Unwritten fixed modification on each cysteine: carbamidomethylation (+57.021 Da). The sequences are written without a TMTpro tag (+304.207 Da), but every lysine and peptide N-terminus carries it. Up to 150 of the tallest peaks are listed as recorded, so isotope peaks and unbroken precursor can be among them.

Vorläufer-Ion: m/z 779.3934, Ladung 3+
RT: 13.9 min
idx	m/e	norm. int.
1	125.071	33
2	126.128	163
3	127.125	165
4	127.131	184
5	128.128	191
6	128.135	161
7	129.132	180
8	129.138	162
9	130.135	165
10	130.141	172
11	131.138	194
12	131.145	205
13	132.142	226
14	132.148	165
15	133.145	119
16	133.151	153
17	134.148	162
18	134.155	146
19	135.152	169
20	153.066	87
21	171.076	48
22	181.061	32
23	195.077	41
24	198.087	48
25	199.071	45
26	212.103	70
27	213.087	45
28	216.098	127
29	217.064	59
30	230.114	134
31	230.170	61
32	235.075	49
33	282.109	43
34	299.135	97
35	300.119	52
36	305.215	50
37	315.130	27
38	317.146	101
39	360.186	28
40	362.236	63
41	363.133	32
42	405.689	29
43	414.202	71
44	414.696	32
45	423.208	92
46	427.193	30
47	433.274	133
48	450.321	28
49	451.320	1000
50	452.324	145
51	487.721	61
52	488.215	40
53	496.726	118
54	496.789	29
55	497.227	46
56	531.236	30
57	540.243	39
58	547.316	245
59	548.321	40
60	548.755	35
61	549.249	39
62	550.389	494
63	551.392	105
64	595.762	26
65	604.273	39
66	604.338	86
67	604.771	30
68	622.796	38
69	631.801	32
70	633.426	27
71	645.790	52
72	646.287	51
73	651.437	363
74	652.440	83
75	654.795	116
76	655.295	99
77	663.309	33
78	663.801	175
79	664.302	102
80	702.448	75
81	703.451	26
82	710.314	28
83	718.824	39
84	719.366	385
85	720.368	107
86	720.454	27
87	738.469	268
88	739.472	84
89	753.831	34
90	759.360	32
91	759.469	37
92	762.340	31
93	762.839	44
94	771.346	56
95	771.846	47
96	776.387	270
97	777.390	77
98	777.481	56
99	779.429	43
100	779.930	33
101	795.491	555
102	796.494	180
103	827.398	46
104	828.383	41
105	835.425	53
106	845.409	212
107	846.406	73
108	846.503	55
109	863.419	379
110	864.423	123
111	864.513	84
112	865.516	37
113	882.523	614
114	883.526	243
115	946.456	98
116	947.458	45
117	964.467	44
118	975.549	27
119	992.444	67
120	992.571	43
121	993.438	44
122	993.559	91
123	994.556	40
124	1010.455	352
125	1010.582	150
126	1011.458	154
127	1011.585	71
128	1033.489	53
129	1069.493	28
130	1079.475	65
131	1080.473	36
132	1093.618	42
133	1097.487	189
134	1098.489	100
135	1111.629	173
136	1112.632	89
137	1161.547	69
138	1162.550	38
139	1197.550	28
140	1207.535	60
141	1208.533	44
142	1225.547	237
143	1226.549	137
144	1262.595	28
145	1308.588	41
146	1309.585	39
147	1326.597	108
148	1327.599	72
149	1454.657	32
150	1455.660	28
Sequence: GANGDGSM(+15.99)SQTQSGSTVK, probability 0.99
Modified residues: oxidation on M8
Formula: C81[13C]14H160N24[15N]4O37S
Cleavages seen: 17 of 17
Taxon: Achromobacter lyticus
Measured neutral mass: 2335.158 Da
Residues whose order the peaks leave open: none
Peak identities: 126.128: tag reporter | 127.125: tag reporter | 127.131: tag reporter | 128.128: tag reporter | 128.135: tag reporter | 129.132: tag reporter | 129.138: tag reporter | 130.135: tag reporter | 130.141: tag reporter | 131.138: tag reporter | 131.145: tag reporter | 132.142: tag reporter | 132.148: tag reporter | 133.145: tag reporter | 133.151: tag reporter | 134.148: tag reporter | 134.155: tag reporter | 135.152: tag reporter | 198.087: int. SQ-H2O | 212.103: int. QT-H2O | 216.098: int. SQ | 217.064: int. SM(+15.99)-H2O | 230.114: int. QT | 235.075: int. SM(+15.99) | 299.135: int. SQT-H2O | 305.215: tag ion | 317.146: int. SQT | 362.236: b_1 | 363.133: int. M(+15.99)SQ | 433.274: b_2 | 451.320: y_1 | 452.324: y_1 13C | 496.789: y_7-H2O 2+ | 547.316: b_3 | 548.321: b_3 13C | 550.389: y_2 | 551.392: y_2 13C | 604.338: b_4 | 633.426: y_3-H2O | 651.437: y_3 | 652.440: y_3 13C | 719.366: b_5 | 720.368: b_5 13C | 720.454: y_4-H2O | 738.469: y_4 | 739.472: y_4 13C | 759.360: b_6-NH3 | 776.387: b_6 | 777.390: b_6 13C | 777.481: y_5-H2O | 795.491: y_5 | 796.494: y_5 13C | 835.425: a_7 | 845.409: b_7-H2O | 846.406: b_7-H2O 13C | 863.419: b_7 | 864.423: b_7 13C | 864.513: y_6-H2O | 865.516: y_6-H2O 13C | 882.523: y_6 | 883.526: y_6 13C | 946.456: b_8-CH4SO | 947.458: b_8-CH4SO 13C | 992.444: b_8-H2O | 992.571: y_7-H2O | 993.559: y_7-NH3 | 994.556: y_7-NH3 13C | 1010.455: b_8 | 1010.582: y_7 | 1011.458: b_8 13C | 1011.585: y_7 13C | 1033.489: b_9-CH4SO | 1069.493: a_9 | 1079.475: b_9-H2O | 1080.473: b_9-H2O 13C | 1093.618: y_8-H2O | 1097.487: b_9 | 1098.489: b_9 13C | 1111.629: y_8 | 1112.632: y_8 13C | 1161.547: b_10-CH4SO | 1162.550: b_10-CH4SO 13C | 1197.550: a_10 | 1207.535: b_10-H2O | 1208.533: b_10-H2O 13C | 1225.547: b_10 | 1226.549: b_10 13C | 1262.595: b_11-CH4SO | 1308.588: b_11-H2O | 1309.585: b_11-H2O 13C | 1326.597: b_11 | 1327.599: b_11 13C | 1454.657: b_12 | 1455.660: b_12 13C

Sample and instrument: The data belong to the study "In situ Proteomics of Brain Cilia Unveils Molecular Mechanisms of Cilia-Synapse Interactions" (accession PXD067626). Biological source: Mus musculus. Conditions of this sample: extract: streptavidin-enriched biotinylated proteins; fraction: fraction 4. Protein cleavage by trypsin. Peptide fragmentation: HCD.